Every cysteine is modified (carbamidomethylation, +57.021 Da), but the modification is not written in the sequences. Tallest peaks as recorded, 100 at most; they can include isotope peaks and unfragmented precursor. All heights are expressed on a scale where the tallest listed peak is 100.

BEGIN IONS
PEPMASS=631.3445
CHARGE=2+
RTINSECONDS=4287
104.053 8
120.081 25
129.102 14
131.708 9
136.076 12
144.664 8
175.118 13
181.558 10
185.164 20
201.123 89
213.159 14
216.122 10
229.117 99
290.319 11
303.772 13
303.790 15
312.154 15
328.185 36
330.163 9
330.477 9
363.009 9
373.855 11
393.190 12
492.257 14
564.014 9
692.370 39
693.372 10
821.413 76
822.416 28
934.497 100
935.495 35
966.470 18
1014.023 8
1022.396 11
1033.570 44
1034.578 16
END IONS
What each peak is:
  175.118 y1
  393.190 y3
  492.257 y4
  692.370 y6
  821.413 y7
  934.497 y8
  1033.570 y9
  229.117 b2
  328.185 b3
  201.123 a2
  185.164 internal IV-CO
  213.159 internal IV
  312.154 internal LES-H2O
  330.163 internal LES
  104.053 immonium M
  693.372 y6 isotope
  822.416 y7 isotope
  935.495 y8 isotope
  1034.578 y9 isotope
Top hit: DIVLESLVSMR
How sure: 0.99
Calculated mass: 1260.6748 Da
Precursor mass error: -0.3 ppm
Cleavages seen: 7 of 10
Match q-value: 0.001
From protein: Delta-aminolevulinic acid dehydratase (LOC116296922, A0A6P8HWX5)
Protein positions: 301-311
Order not fixed by the main ion series: D1-I2, S6-L7, S9-M10

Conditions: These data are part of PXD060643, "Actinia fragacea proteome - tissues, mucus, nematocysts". The material is from Actinia fragacea. Conditions of this sample: extract: SDT buffer protein extract, trypsin digest. The digesting enzyme was trypsin. Instrument and fragmentation method: Q Exactive HF, HCD.